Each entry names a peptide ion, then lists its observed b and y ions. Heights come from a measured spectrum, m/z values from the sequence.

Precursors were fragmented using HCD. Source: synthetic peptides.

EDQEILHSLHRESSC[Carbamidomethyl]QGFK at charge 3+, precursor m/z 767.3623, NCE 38
147.113  59 y1, 245.077  15 b2, 294.181  25 y2, 351.203  32 y3, 373.135  50 b3,
479.261  10 y4, 502.178  36 b4, 549.753  4 y9++, 615.262  11 b5, 618.283  12 y10++,
639.292  5 y5, 674.825  19 y11++, 718.341  67 y12++, 726.324  11 y6, 786.870  100 y13++,
787.882  22 b13++, 813.356  14 y7, 843.412  61 y14++, 899.954  30 y15++, 942.399  15 y8,
964.476  21 y16++, 1098.500  12 y9, 1235.559  23 y10, 1348.643  9 y11, 1435.675  16 y12

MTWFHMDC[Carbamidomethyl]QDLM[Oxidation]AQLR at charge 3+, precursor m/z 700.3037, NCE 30
175.119  26 y1, 233.095  42 b2, 288.203  25 y2, 317.671  7 y5++, 374.213  12 y6++,
416.262  26 y3, 419.175  7 b3, 487.299  100 y4, 555.204  1 b8++, 566.243  1 b4,
634.334  94 y5, 676.746  19 b10++, 703.302  18 b5, 747.418  42 y6, 767.334  34 y12++,
834.343  10 b6, 840.868  13 y13++, 862.445  39 y7, 933.908  18 y14++, 949.370  14 b7,
984.432  16 y15++, 990.504  8 y8, 1109.400  9 b8, 1150.534  6 y9, 1237.459  4 b9,
1265.561  12 y10, 1352.486  23 b10, 1396.602  11 y11, 1533.661  1 y12

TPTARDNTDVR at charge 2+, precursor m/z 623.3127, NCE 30
175.119  5 y1, 274.187  100 y2, 486.723  2 b9++, 604.305  4 y5, 642.321  4 b6,
719.332  2 y6, 972.438  80 b9, 1071.506  3 b10

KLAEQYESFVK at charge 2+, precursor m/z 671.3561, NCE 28
147.113  33 y1, 242.186  15 b2, 246.181  20 y2, 313.223  8 b3, 393.250  7 y3,
431.719  1 b7++, 442.266  6 b4, 475.235  3 b8++, 480.282  22 y4, 570.325  5 b5,
598.303  2 b10++, 607.309  3 y10++, 609.324  9 y5, 733.388  5 b6, 772.388  18 y6,
862.430  11 b7, 900.446  19 y7, 949.463  16 b8, 1029.489  25 y8, 1096.531  33 b9,
1100.526  100 y9, 1195.599  26 b10, 1213.610  51 y10

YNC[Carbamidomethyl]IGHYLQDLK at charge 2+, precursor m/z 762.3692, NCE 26
147.113  34 y1, 260.197  88 y2, 278.114  21 b2, 375.224  18 y3, 438.144  48 b3,
503.282  6 y4, 551.228  6 b4, 616.366  17 y5, 623.816  54 y10++, 632.774  15 b10++,
680.838  33 y11++, 745.309  31 b6, 779.430  34 y6, 908.372  17 b7, 916.489  29 y7,
973.510  100 y8, 1021.456  18 b8, 1086.594  29 y9, 1149.515  6 b9, 1246.625  21 y10,
1264.542  66 b10, 1377.626  19 b11

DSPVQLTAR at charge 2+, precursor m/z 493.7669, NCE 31
175.119  6 y1, 203.066  8 b2, 246.156  5 y2, 300.119  3 b3, 344.211  2 y6++,
347.204  13 y3, 392.737  100 y7++, 399.187  2 b4, 436.253  4 y8++, 460.288  26 y4,
588.346  74 y5, 687.415  24 y6, 784.468  32 y7

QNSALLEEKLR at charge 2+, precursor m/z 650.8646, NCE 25
175.119  22 y1, 243.109  40 b2, 288.203  15 y2, 330.141  16 b3, 401.178  15 b4,
416.298  20 y3, 450.779  6 y7++, 486.298  4 y8++, 514.262  15 b5, 529.814  19 y9++,
545.341  34 y4, 586.835  18 y10++, 627.346  6 b6, 674.383  76 y5, 756.389  3 b7,
787.467  100 y6, 885.431  4 b8, 900.551  62 y7, 971.588  40 y8, 1058.620  68 y9,
1126.610  4 b10, 1172.663  6 y10

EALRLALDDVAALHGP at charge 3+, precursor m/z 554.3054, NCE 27
116.071  2 y1, 173.092  9 y2, 283.158  4 y6++, 310.151  21 y3, 332.692  9 y7++,
423.235  15 y4, 494.272  41 y5, 499.269  12 b9++, 565.309  100 y6, 654.393  9 b6,
664.378  10 y7, 730.915  6 y14++, 767.477  5 b7, 779.405  9 y8, 882.504  6 b8,
894.432  11 y9, 997.531  52 b9, 1096.600  5 b10

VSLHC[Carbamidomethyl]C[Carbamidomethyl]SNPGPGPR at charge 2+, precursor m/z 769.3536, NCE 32
175.119  4 y1, 187.108  5 b2, 272.172  3 y2, 426.246  9 y4, 437.251  17 b4,
483.267  4 y5, 580.320  37 y6, 597.281  8 b5, 619.761  100 y11++, 676.303  28 y12++,
694.363  8 y7, 719.819  21 y13++, 757.312  4 b6, 781.395  16 y8, 844.344  4 b7,
941.426  42 y9, 958.387  13 b8, 1101.456  84 y10, 1112.461  3 b10, 1238.515  19 y11

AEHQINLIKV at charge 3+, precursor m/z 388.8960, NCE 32
118.086  8 y1, 201.087  4 b2, 233.606  3 b4++, 236.678  3 y4++, 246.181  100 y2,
338.146  49 b3, 347.169  2 b6++, 359.265  30 y3, 466.204  77 b4, 472.349  14 y4,
579.289  25 b5, 586.392  10 y5, 693.331  12 b6, 806.416  4 b7, 827.535  1 y7

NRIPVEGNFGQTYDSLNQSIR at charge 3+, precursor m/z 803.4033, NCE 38
175.119  44 y1, 241.148  2 b4++, 271.151  56 b2, 288.203  13 y2, 375.235  23 y3,
384.235  47 b3, 440.735  3 b8++, 481.288  4 b4, 503.294  13 y4, 514.270  9 b9++,
542.780  5 b10++, 580.357  39 b5, 617.337  47 y5, 709.399  46 b6, 730.421  21 y6,
766.421  24 b7, 817.453  100 y7, 880.464  77 b8, 932.480  78 y8, 1027.532  10 b9,
1084.553  23 b10, 1095.543  46 y9, 1196.591  39 y10, 1212.612  9 b11, 1313.660  3 b12,
1324.649  3 y11, 1381.671  9 y12, 1528.739  2 y13